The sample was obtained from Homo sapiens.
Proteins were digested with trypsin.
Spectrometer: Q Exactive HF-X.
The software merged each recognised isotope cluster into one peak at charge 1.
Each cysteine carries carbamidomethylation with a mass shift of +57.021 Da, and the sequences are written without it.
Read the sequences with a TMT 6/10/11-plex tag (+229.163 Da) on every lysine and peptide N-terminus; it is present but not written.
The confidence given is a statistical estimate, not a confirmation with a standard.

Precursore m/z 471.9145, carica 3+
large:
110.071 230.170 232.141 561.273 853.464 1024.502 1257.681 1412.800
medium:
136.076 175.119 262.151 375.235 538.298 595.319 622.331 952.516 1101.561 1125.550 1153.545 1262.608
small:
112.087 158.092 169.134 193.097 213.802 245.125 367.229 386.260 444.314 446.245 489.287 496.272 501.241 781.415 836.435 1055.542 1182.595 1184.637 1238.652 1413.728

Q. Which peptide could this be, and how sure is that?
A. ESDPVRGPDGR
Probability: 0.99

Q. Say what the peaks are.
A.
175.119  y1 +R
232.141  y2 +G
501.241  y5 +GPD
853.464  y8 +PVR
446.245  b2 +ES
561.273  b3 +D
1182.595  b9
158.092  y1-17
836.435  y8-17
1413.728  p
622.331  internal-PVRGPD
112.087  immonium R-17
230.170  tag ion